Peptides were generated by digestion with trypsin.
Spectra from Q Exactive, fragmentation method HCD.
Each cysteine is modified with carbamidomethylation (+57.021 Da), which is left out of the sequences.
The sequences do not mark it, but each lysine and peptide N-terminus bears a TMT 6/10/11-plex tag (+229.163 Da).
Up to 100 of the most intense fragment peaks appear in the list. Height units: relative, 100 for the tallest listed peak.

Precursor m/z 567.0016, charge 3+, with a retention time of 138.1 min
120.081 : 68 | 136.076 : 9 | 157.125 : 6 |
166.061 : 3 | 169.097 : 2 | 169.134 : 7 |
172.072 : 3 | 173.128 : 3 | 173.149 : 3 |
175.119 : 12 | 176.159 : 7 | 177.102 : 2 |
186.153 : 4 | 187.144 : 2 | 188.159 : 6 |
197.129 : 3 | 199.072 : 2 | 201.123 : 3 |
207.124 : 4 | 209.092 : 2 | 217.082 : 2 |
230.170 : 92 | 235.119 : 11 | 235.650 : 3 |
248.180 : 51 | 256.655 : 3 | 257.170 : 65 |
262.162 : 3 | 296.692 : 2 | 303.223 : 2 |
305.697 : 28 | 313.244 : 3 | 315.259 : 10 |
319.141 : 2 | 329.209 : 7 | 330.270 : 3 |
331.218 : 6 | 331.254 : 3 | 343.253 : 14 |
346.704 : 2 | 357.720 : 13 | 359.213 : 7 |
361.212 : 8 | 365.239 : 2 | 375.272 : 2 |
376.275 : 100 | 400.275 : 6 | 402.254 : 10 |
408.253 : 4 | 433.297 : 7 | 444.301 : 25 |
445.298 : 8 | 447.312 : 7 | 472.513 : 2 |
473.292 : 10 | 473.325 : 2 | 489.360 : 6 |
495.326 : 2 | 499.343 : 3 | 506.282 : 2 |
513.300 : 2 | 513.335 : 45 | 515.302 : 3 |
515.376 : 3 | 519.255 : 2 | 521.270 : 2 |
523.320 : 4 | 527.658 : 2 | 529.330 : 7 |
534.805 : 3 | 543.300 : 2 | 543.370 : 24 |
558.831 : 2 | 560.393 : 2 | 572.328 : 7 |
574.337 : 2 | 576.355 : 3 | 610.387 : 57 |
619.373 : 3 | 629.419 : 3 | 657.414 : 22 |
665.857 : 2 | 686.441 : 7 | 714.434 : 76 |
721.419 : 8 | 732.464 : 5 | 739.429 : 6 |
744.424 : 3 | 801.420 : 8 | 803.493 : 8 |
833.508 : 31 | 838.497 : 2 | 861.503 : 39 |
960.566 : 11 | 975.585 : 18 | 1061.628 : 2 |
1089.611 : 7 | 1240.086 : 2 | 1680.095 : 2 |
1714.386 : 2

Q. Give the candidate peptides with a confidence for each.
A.
  LTVNGFVEPHK, probability 0.99

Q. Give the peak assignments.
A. 376.275 [y1 +K], 513.335 [y2 +H], 257.170 [y2++], 610.387 [y3 +P], 305.697 [y3++], 739.429 [y4 +E], 838.497 [y5 +V], 343.253 [b1 +L], 444.301 [b2 +T], 543.370 [b3 +V], 657.414 [b4 +N], 714.434 [b5 +G], 861.503 [b6 +F], 960.566 [b7 +V], 1089.611 [b8 +E], 495.326 [y2-H2O], 721.419 [y4-H2O], 361.212 [y4-H2O++], 315.259 [a1], 515.376 [a3], 629.419 [a4], 686.441 [a5], 833.508 [a6], 172.072 [NG internal], 173.128 [TV-CO internal], 201.123 [TV internal], 207.124 [PH-CO internal], 235.119 [PH internal], 319.141 [NGF internal], 120.081 [Imm-F], 230.170 [tag ion]

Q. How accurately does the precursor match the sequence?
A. The error is -2.4 ppm, given a calculated m/z of 567.0030.

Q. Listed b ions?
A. b1, b2, b3, b4, b5, b6, b7 and b8.